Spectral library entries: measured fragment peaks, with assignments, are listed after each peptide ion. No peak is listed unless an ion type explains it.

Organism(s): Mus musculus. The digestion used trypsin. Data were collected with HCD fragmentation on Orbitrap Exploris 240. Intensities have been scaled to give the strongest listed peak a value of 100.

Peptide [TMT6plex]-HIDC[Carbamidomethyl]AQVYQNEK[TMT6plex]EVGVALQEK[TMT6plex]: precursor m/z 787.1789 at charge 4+
* 110.071 6.3 <Imm-H>
* 136.075 30.1 <Imm-Y>
* 230.170 32.5 <intact tag>
* 242.150 5.4 <internal LQ>
* 292.129 7.6 <internal YQ>
* 298.173 8.8 <b3²⁺>
* 308.186 13.4 <y3-H2O²⁺>
* 367.229 13.5 <b1>
* 376.275 52.0 <y1>
* 378.189 32.5 <b4²⁺>
* 413.707 28.1 <b5²⁺>
* 477.736 100.0 <b6²⁺>
* 480.313 14.2 <b2>
* 487.307 12.8 <y2-H2O>
* 505.318 68.9 <y2>
* 527.271 34.4 <b7²⁺>
* 595.340 30.8 <b3>
* 615.367 6.4 <y3-H2O>
* 616.349 27.8 <y3-NH3>
* 633.376 68.3 <y3>
* 730.393 9.8 <internal NEK[TMT6plex]E>
* 746.460 37.6 <y4>
* 755.370 12.7 <b4>
* 779.982 6.5 <y10²⁺>
* 798.412 5.9 <a5>
* 817.497 28.3 <y5>
* 826.407 41.7 <b5>
* 844.504 5.5 <y11²⁺>
* 901.524 14.6 <y12²⁺>
* 926.470 7.1 <a6>
* 954.465 49.0 <b6>
* 957.040 6.4 <y13-NH3²⁺>
* 965.553 12.6 <y13²⁺>
* 973.004 6.9 <b12²⁺>
* 973.588 20.3 <y7>
* 1037.522 14.5 <b13²⁺>
* 1047.085 17.0 <y14²⁺>
* 1053.534 29.6 <b7>
* 1072.656 5.6 <y8>
* 1087.058 5.8 <b14²⁺>
* 1096.619 6.3 <y15²⁺>
* 1115.568 15.9 <b15²⁺>
* 1165.104 9.6 <b16²⁺>
* 1200.625 10.8 <b17²⁺>
* 1216.597 9.8 <b8>
P(correct): 99%

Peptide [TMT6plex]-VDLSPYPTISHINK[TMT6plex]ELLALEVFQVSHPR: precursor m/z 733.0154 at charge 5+
* 110.071 38.7 <Imm-H>
* 120.081 78.2 <Imm-F>
* 136.076 11.1 <Imm-Y>
* 175.119 13.4 <y1>
* 181.097 10.2 <internal PT-H2O>
* 199.107 7.7 <internal PT>
* 225.098 8.1 <internal SH>
* 230.169 14.6 <intact tag>
* 255.145 7.1 <y2-NH3>
* 272.171 28.5 <y2>
* 276.134 11.9 <internal FQ>
* 409.230 12.6 <y3>
* 435.732 10.9 <y7²⁺>
* 444.265 24.4 <b2>
* 496.262 58.4 <y4>
* 557.349 27.7 <b3>
* 595.330 57.7 <y5>
* 626.371 56.9 <b4-H2O>
* 644.381 100.0 <b4>
* 706.356 9.8 <y6-NH3>
* 723.388 46.5 <y6>
* 756.098 22.3 <b16³⁺>
* 793.793 27.4 <b17³⁺>
* 817.473 45.2 <b18³⁺>
* 853.428 7.2 <y7-NH3>
* 855.168 20.5 <b19³⁺>
* 870.457 42.0 <y7>
* 876.503 14.9 <a6>
* 898.182 34.4 <b20³⁺>
* 904.497 52.2 <b6>
* 969.526 18.7 <y8>
* 1098.567 16.2 <y9>
* 1111.645 7.4 <y17²⁺>
* 1211.654 13.0 <y10>
* 1282.684 11.3 <y11>
* 1395.768 7.1 <y12>
* 1396.776 7.2 <y12 iso1>
P(correct): 99%

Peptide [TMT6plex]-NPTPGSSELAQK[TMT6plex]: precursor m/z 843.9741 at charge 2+
* 230.170 100.0 <intact tag>
* 316.217 22.1 <a1>
* 344.213 84.2 <b1>
* 376.275 46.5 <y1>
* 441.265 10.8 <b2>
* 487.310 5.8 <y2-NH3>
* 504.334 22.6 <y2>
* 514.318 10.8 <a3>
* 542.313 40.4 <b3>
* 573.321 16.0 <y9²⁺>
* 575.370 28.2 <y3>
* 688.454 19.5 <y4>
* 783.422 6.2 <b6>
* 834.970 11.2 <precursor-H2O²⁺>
* 835.463 20.2 <precursor-NH3²⁺>
* 904.532 7.3 <y6>
* 999.494 10.1 <b8>
* 1048.584 8.5 <y8>
* 1112.574 8.9 <b9>
* 1127.625 6.0 <y9-H2O>
* 1145.635 72.9 <y9>
* 1183.616 7.5 <b10>
* 1246.684 7.4 <y10>
* 1311.677 9.7 <b11>
* 1343.735 50.2 <y11>
P(correct): 99%

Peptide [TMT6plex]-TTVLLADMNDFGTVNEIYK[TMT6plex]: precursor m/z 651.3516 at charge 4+
* 120.081 17.2 <Imm-F>
* 136.076 13.9 <Imm-Y>
* 185.128 2.4 <internal LA>
* 214.118 3.2 <internal VN>
* 216.098 3.4 <internal NE-CO>
* 219.080 5.6 <internal DM-CO>
* 226.082 4.3 <internal NE-H2O>
* 230.077 5.8 <internal ND>
* 230.170 14.8 <intact tag>
* 235.108 3.2 <internal DF-CO>
* 244.093 9.2 <internal NE>
* 246.091 2.3 <internal MN>
* 247.075 2.7 <internal DM>
* 263.103 2.3 <internal DF>
* 270.173 2.8 <y2²⁺>
* 288.134 4.3 <internal FGT-H2O>
* 300.155 5.6 <internal LAD>
* 306.145 2.7 <internal FGT>
* 331.218 3.6 <b1>
* 343.162 3.5 <internal VNE>
* 361.117 9.0 <internal DMN>
* 376.275 44.9 <y1>
* 377.146 2.2 <internal NDF>
* 432.266 11.9 <b2>
* 476.144 5.1 <internal DMND>
* 503.338 6.2 <a3>
* 513.322 3.2 <b3-H2O>
* 531.333 51.6 <b3>
* 539.339 100.0 <y2>
* 616.424 4.6 <a4>
* 644.417 93.3 <b4>
* 729.505 2.3 <a5>
* 757.501 35.7 <b5>
* 763.452 2.2 <y4-H2O>
* 781.464 6.4 <y4>
* 828.538 14.1 <b6>
* 895.508 13.8 <y5>
* 943.565 37.4 <b7>
* 994.576 3.7 <y6>
* 1074.608 3.1 <b8>
* 1152.645 3.6 <y8>
* 1303.675 5.8 <b10>
P(correct): 99%

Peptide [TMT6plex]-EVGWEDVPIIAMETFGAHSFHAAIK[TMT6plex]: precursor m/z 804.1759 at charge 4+
* 110.071 8.2 <Imm-H>
* 120.081 4.4 <Imm-F>
* 159.091 4.9 <Imm-W>
* 183.149 30.3 <internal PI-CO>
* 211.144 26.6 <internal PI>
* 227.066 4.2 <internal ED-H2O>
* 230.169 8.9 <intact tag>
* 245.076 6.5 <internal ED>
* 324.228 9.4 <internal PII>
* 359.212 6.0 <b1>
* 376.275 19.3 <y1>
* 395.265 6.5 <internal PIIA>
* 458.281 8.3 <b2>
* 489.359 10.8 <y2>
* 515.302 13.4 <b3>
* 560.396 20.0 <y3>
* 570.329 8.2 <y8²⁺>
* 605.848 4.9 <y9²⁺>
* 631.433 23.4 <y4>
* 634.358 8.4 <y10²⁺>
* 701.381 22.4 <b4>
* 707.892 8.0 <y11²⁺>
* 758.415 12.4 <y12²⁺>
* 768.492 16.7 <y5>
* 813.934 3.5 <y13-H2O²⁺>
* 822.937 9.9 <y13²⁺>
* 830.423 8.7 <b5>
* 888.457 13.6 <y14²⁺>
* 915.560 11.6 <y6>
* 923.977 18.0 <y15²⁺>
* 945.450 100.0 <b6>
* 980.518 13.0 <y16²⁺>
* 1002.592 18.8 <y7>
* 1016.522 3.9 <a7>
* 1037.058 3.3 <y17²⁺>
* 1044.519 47.1 <b7>
* 1085.582 4.4 <y18²⁺>
* 1139.652 8.5 <y8>
* 1254.654 8.2 <b9>
* 1267.711 5.4 <y10>
P(correct): 99%

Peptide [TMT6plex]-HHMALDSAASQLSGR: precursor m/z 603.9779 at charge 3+
* 110.071 47.9 <Imm-H>
* 158.092 8.9 <y1-NH3>
* 175.119 19.0 <y1>
* 230.169 100.0 <intact tag>
* 252.647 45.9 <b2²⁺>
* 318.168 31.5 <b3²⁺>
* 353.686 41.2 <b4²⁺>
* 367.229 32.1 <b1>
* 432.256 9.9 <y4>
* 467.741 20.3 <b6²⁺>
* 476.292 7.0 <a2>
* 502.253 12.4 <b7-H2O²⁺>
* 504.287 47.1 <b2>
* 560.314 6.9 <y5>
* 635.327 10.2 <b3>
* 647.345 23.3 <y6>
* 706.363 8.9 <b4>
* 718.385 23.6 <y7>
* 789.420 11.6 <y8>
* 876.450 23.7 <y9>
* 991.479 21.3 <y10>
* 1104.564 9.5 <y11>
* 1175.601 8.1 <y12>
P(correct): 99%